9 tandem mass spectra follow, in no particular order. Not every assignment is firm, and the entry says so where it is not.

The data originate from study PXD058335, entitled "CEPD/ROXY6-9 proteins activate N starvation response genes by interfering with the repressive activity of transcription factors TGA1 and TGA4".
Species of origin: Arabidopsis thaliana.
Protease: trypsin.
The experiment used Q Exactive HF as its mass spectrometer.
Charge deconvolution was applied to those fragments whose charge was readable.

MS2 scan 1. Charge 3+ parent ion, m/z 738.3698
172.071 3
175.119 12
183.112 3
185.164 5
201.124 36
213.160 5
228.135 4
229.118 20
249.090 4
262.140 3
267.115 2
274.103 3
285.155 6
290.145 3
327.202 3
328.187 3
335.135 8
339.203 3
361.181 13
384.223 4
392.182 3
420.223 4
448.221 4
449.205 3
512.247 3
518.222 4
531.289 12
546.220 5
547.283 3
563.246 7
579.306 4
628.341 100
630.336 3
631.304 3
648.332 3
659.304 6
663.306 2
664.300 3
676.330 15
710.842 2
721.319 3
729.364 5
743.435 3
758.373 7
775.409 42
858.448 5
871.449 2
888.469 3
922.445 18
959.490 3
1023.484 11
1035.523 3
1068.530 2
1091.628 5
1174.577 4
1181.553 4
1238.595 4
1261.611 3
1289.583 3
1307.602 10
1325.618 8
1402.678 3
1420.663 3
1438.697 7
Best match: DLYGNIVLSGGTTM[Oxidation]FPGIADR
Confidence in the match: secure
Mods: oxidation on M14
Explained intensity: 87%
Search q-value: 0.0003
Peak annotations: {"175.119": "y1+", "290.145": "y2+", "361.181": "y3+", "531.289": "y5+", "628.341": "y6+", "922.445": "y8+", "1023.484": "y9+", "512.247": "y9++", "1181.553": "y11+", "1238.595": "y12+", "1325.618": "y13+", "663.306": "y13++", "229.118": "b2+", "392.182": "b3+", "449.205": "b4+", "563.246": "b5+", "676.330": "b6+", "775.409": "b7+", "888.469": "b8+", "1438.697": "b14+", "858.448": "y8-CH4SO+", "959.490": "y9-CH4SO+", "1174.577": "y12-CH4SO+", "1261.611": "y13-CH4SO+", "1307.602": "y13-H2O+", "710.842": "y14-H2O++", "546.220": "b5-NH3+", "659.304": "b6-NH3+", "758.373": "b7-NH3+", "871.449": "b8-NH3+", "1420.663": "b14-H2O+", "201.124": "a2+", "648.332": "a6+", "172.071": "GN internal", "185.164": "IV-CO internal", "213.160": "IV internal", "228.135": "NI internal", "249.090": "TM[Oxidation] internal", "285.155": "GNI internal", "327.202": "NIV internal", "335.135": "YGN internal", "339.203": "PGIA internal", "384.223": "GNIV internal", "448.221": "LYGN internal"}

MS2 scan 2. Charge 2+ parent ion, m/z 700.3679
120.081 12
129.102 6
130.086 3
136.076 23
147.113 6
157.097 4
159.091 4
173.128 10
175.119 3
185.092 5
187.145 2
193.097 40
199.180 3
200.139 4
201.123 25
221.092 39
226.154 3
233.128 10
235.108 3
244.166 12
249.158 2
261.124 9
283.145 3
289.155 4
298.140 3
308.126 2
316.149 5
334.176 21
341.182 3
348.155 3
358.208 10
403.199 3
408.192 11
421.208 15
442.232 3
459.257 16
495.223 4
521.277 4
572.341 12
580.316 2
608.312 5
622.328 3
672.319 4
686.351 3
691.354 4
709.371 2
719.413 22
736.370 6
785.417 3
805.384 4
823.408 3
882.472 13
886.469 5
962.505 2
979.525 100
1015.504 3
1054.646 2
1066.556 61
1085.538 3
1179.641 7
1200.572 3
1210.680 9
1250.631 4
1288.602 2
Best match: GYISPYFITNPK
Confidence in the match: secure
Mods: none
Explained intensity: 84%
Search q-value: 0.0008
Peak annotations: {"147.113": "y1+", "244.166": "y2+", "358.208": "y3+", "459.257": "y4+", "572.341": "y5+", "719.413": "y6+", "882.472": "y7+", "979.525": "y8+", "1066.556": "y9+", "1179.641": "y10+", "221.092": "b2+", "334.176": "b3+", "421.208": "b4+", "129.102": "y1-H2O+", "130.086": "y1-NH3+", "226.154": "y2-H2O+", "341.182": "y3-NH3+", "442.232": "y4-NH3+", "962.505": "y8-NH3+", "403.199": "b4-H2O+", "193.097": "a2+", "691.354": "p-H2O++", "157.097": "SP-CO internal", "173.128": "IS-CO internal", "185.092": "SP internal", "201.123": "IS internal", "233.128": "PY-CO internal", "261.124": "PY internal", "348.155": "SPY internal", "408.192": "PYF internal", "495.223": "SPYF internal", "521.277": "PYFI internal", "622.328": "PYFIT internal", "736.370": "PYFITN internal", "120.081": "immonium F", "136.076": "immonium Y"}

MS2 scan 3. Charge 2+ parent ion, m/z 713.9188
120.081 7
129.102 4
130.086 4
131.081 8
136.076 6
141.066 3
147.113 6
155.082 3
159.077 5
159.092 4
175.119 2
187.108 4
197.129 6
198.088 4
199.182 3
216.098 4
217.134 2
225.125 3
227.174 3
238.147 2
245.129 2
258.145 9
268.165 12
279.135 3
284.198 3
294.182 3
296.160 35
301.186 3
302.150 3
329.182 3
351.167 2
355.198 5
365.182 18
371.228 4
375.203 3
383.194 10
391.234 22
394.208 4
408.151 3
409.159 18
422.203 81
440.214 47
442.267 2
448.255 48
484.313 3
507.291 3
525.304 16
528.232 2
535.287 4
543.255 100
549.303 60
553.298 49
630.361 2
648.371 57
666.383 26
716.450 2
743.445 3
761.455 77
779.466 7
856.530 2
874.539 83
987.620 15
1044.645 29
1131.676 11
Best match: [Gln->pyro-Glu]-QLASGLLLVTGPFK
Confidence in the match: secure
Mods: cyclisation to pyroglutamate on the N-terminus
Explained intensity: 83%
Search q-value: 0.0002
Peak annotations: {"147.113": "y1+", "294.182": "y2+", "391.234": "y3+", "448.255": "y4+", "549.303": "y5+", "648.371": "y6+", "761.455": "y7+", "874.539": "y8+", "987.620": "y9+", "1044.645": "y10+", "1131.676": "y11+", "225.125": "b2+", "296.160": "b3+", "383.194": "b4+", "440.214": "b5+", "553.298": "b6+", "666.383": "b7+", "779.466": "b8+", "129.102": "y1-H2O+", "130.086": "y1-NH3+", "630.361": "y6-H2O+", "743.445": "y7-H2O+", "856.530": "y8-H2O+", "279.135": "b3-NH3+", "365.182": "b4-H2O+", "422.203": "b5-H2O+", "535.287": "b6-H2O+", "197.129": "a2+", "268.165": "a3+", "355.198": "a4+", "525.304": "a6+", "131.081": "AS-CO internal", "141.066": "AS-H2O internal", "155.082": "GP internal", "159.077": "AS internal", "198.088": "ASG-H2O internal", "199.182": "LL-CO internal", "216.098": "ASG internal", "217.134": "PF-CO internal", "227.174": "LL internal", "245.129": "PF internal", "258.145": "SGL internal", "284.198": "GLL internal", "302.150": "GPF internal", "329.182": "LASG internal", "371.228": "SGLL internal", "120.081": "immonium F"}

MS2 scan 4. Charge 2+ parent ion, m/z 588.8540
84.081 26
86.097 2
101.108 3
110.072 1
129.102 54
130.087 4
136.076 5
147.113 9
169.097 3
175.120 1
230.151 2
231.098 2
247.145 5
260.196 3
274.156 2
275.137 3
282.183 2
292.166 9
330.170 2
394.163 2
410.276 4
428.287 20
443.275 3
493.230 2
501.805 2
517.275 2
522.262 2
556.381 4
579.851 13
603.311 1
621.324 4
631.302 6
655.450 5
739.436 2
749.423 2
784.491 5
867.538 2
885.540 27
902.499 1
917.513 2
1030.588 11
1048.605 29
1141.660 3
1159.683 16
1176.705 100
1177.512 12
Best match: KYTEVKPALK
Confidence in the match: secure
Mods: none
Explained intensity: 87%
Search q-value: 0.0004
Peak annotations: {"147.113": "y1+", "260.196": "y2+", "428.287": "y4+", "556.381": "y5+", "655.450": "y6+", "784.491": "y7+", "885.540": "y8+", "443.275": "y8++", "1048.605": "y9+", "292.166": "b2+", "522.262": "b4+", "621.324": "b5+", "749.423": "b6+", "917.513": "b8+", "1030.588": "b9+", "129.102": "y1-H2O+", "130.087": "y1-NH3+", "410.276": "y4-H2O+", "867.538": "y8-H2O+", "274.156": "b2-H2O+", "275.137": "b2-NH3+", "603.311": "b5-H2O+", "101.108": "a1+", "579.851": "p-H2O++", "1176.705": "p+", "169.097": "PA internal", "231.098": "TE internal", "282.183": "PAL internal", "394.163": "YTE internal", "493.230": "YTEV internal", "84.081": "immonium K-NH3", "86.097": "immonium L/I", "136.076": "immonium Y"}

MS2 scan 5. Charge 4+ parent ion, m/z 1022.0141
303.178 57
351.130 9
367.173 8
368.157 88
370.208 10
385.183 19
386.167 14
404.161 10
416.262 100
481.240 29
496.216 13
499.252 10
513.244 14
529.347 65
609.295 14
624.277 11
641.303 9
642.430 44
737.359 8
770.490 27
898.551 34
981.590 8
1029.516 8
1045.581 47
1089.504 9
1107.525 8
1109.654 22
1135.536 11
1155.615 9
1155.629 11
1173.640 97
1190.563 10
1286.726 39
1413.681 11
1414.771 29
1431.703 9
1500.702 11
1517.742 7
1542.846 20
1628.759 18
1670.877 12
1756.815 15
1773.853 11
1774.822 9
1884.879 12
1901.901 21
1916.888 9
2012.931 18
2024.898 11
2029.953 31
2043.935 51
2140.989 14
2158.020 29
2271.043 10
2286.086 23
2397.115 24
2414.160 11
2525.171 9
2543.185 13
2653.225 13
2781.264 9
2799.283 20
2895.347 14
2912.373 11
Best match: EQQLQQSQHPQVSQQQQQQQQQQIQM[Oxidation]QQLLLQR
Confidence in the match: secure
Mods: oxidation on M26
Explained intensity: 74%
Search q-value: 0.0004
Peak annotations: {"303.178": "y2+", "416.262": "y3+", "529.347": "y4+", "642.430": "y5+", "770.490": "y6+", "898.551": "y7+", "1045.581": "y8+", "1173.640": "y9+", "1286.726": "y10+", "1414.771": "y11+", "1542.846": "y12+", "386.167": "b3+", "499.252": "b4+", "1107.525": "b9+", "1431.703": "b12+", "2543.185": "b21+", "2799.283": "b23+", "2912.373": "b24+", "981.590": "y8-CH4SO+", "368.157": "b3-H2O+", "481.240": "b4-H2O+", "609.295": "b5-H2O+", "737.359": "b6-H2O+", "1089.504": "b9-H2O+", "1413.681": "b12-H2O+", "1500.702": "b13-H2O+", "1628.759": "b14-H2O+", "1756.815": "b15-H2O+", "1884.879": "b16-H2O+", "2012.931": "b17-H2O+", "2140.989": "b18-H2O+", "1135.536": "b19-NH3++", "2397.115": "b20-H2O+", "2525.171": "b21-H2O+", "2653.225": "b22-H2O+", "2895.347": "b24-NH3+", "370.208": "QQL internal", "385.183": "QQQ internal", "404.161": "QM[Oxidation]Q internal", "513.244": "QQQQ internal"}

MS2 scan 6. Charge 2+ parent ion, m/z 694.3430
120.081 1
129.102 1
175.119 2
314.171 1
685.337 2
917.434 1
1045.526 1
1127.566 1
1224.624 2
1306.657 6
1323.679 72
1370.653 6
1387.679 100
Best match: RVSEQFTAM[Oxidation]FR
Confidence in the match: uncertain
Peak annotations: {"175.119": "y1+", "685.337": "p-H2O++", "1387.679": "p+", "120.081": "immonium F"}

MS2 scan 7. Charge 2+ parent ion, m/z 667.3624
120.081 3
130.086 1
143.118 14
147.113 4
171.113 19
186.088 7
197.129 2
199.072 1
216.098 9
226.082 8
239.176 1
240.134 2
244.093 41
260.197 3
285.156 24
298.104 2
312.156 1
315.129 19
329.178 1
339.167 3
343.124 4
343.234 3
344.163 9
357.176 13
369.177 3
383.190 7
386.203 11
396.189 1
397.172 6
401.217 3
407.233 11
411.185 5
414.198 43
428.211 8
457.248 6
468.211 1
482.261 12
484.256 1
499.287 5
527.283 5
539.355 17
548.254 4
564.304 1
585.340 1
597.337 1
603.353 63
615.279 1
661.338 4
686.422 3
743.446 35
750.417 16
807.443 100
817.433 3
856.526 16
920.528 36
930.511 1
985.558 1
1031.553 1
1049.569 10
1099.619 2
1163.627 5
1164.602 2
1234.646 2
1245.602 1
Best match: VANEIGFPVM[Oxidation]IK
Confidence in the match: secure
Mods: oxidation on M10
Explained intensity: 90%
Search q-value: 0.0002
Peak annotations: {"147.113": "y1+", "260.197": "y2+", "407.233": "y3+", "603.353": "y5+", "750.417": "y6+", "807.443": "y7+", "920.528": "y8+", "1049.569": "y9+", "1234.646": "y11+", "171.113": "b2+", "285.156": "b3+", "414.198": "b4+", "527.283": "b5+", "130.086": "y1-NH3+", "343.234": "y3-CH4SO+", "539.355": "y5-CH4SO+", "686.422": "y6-CH4SO+", "743.446": "y7-CH4SO+", "856.526": "y8-CH4SO+", "1031.553": "y9-H2O+", "1099.619": "y10-CH4SO+", "396.189": "b4-H2O+", "397.172": "b4-NH3+", "143.118": "a2+", "386.203": "a4+", "499.287": "a5+", "186.088": "AN internal", "197.129": "PV internal", "216.098": "NE-CO internal", "226.082": "NE-H2O internal", "244.093": "NE internal", "315.129": "ANE internal", "339.167": "NEI-H2O internal", "344.163": "PVM[Oxidation] internal", "357.176": "NEI internal", "401.217": "GFPV internal", "428.211": "ANEI internal", "457.248": "PVM[Oxidation]I internal", "120.081": "immonium F"}

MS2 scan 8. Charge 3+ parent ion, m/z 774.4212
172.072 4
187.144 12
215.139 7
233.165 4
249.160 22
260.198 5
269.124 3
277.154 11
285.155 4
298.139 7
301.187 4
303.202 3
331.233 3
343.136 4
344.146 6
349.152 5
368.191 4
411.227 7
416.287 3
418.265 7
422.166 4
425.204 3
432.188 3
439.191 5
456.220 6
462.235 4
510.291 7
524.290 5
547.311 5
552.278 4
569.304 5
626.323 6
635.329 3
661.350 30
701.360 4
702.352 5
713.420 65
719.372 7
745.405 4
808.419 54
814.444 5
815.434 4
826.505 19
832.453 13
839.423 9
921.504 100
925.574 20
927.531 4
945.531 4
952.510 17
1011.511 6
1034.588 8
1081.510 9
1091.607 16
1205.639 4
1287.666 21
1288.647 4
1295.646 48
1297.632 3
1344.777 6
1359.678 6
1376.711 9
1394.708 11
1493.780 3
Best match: IYGQTVGIIGNNGILFNESALK
Confidence in the match: secure
Mods: none
Explained intensity: 53%
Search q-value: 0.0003
Peak annotations: {"260.198": "y2+", "331.233": "y3+", "418.265": "y4+", "547.311": "y5+", "661.350": "y6+", "808.419": "y7+", "921.504": "y8+", "1034.588": "y9+", "1091.607": "y10+", "1205.639": "y11+", "1376.711": "y13+", "745.405": "y14++", "277.154": "b2+", "462.235": "b4+", "719.372": "b7+", "832.453": "b8+", "945.531": "b9+", "1287.666": "b13+", "1359.678": "y13-NH3+", "701.360": "b7-H2O+", "702.352": "b7-NH3+", "814.444": "b8-H2O+", "815.434": "b8-NH3+", "927.531": "b9-H2O+", "249.160": "a2+", "172.072": "GN internal", "285.155": "IGN internal", "343.136": "GNNG internal", "349.152": "YGQ internal"}

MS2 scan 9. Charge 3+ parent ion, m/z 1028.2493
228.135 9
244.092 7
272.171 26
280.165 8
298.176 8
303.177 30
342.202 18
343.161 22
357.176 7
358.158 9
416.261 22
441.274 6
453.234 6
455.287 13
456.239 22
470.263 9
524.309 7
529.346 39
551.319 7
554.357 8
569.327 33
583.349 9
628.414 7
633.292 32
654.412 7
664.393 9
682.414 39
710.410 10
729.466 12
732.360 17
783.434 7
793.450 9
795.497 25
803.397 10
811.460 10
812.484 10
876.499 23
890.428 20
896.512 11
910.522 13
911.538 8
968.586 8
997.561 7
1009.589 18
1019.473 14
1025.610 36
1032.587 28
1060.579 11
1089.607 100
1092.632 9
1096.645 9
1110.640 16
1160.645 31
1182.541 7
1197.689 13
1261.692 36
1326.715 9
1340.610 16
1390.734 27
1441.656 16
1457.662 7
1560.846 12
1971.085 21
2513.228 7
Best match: VQDLLLLDVTPLSLGLETAGGVM[Oxidation]TTLIQR
Confidence in the match: probable
Mods: oxidation on M23
Explained intensity: 35%
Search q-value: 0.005
Peak annotations: {"303.177": "y2+", "416.261": "y3+", "529.346": "y4+", "228.135": "b2+", "343.161": "b3+", "456.239": "b4+", "569.327": "b5+", "682.414": "b6+", "795.497": "b7+", "910.522": "b8+", "1009.589": "b9+", "1110.640": "b10+", "551.319": "b5-H2O+", "1092.632": "b10-H2O+", "280.165": "VTP-H2O internal", "298.176": "VTP internal", "342.202": "DLL internal", "357.176": "QDL internal", "455.287": "DLLL internal", "470.263": "QDLL internal"}